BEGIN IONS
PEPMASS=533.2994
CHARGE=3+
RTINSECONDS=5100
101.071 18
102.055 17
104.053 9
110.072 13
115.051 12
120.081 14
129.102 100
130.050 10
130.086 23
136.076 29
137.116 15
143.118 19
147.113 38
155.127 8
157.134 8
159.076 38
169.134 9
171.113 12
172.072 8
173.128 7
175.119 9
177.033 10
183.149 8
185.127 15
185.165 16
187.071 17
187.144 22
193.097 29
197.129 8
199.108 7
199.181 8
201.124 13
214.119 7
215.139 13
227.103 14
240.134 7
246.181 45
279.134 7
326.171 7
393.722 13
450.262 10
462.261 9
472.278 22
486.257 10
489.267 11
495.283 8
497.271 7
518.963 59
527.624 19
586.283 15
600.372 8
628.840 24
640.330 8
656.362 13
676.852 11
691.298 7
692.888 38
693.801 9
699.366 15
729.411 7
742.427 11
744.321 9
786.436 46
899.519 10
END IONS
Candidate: [Carbamyl]-AVKDELLGEKPEVK
Conf.: 99%
PTMs: carbamylation on the N-terminus
Elemental formula: C70H120N18O24
Theoretical neutral mass: 1596.8723 Da
Mass error: +2.6 ppm
From protein: Nuclear factor 1 C-type (NFIC, P08651)
Protein positions: 56-69
Organism: Homo sapiens
Precursor neutral mass: 1596.876 Da
Residues the ladder does not order: D4-E5, P11-E12
Assignments:
102.055 → Imm-E
115.051 → b1
129.102 → y1-H2O
130.086 → y1-NH3
147.113 → y1
214.119 → b2
246.181 → y2
326.171 → internal-PEV
393.722 → y7²⁺
450.262 → y8²⁺
462.261 → y12³⁺
472.278 → y4
486.257 → internal-KDEL
495.283 → y13³⁺
527.624 → parent-NH3³⁺
586.283 → b5
600.372 → y5
628.840 → y11²⁺
676.852 → b12²⁺
692.888 → y12²⁺
699.366 → b6
729.411 → y6
742.427 → y13²⁺
786.436 → y7
899.519 → y8

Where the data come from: Taxonomy: Homo sapiens. Experimental condition: material: cells; strain: 143B.TK- and its rho0 derivative (mixed); method: SILAC labelling, Q Exactive; silac mix: rho0 cells versus parental 143B.TK- cells. enzyme=trypsin. Fragmentation technique: HCD.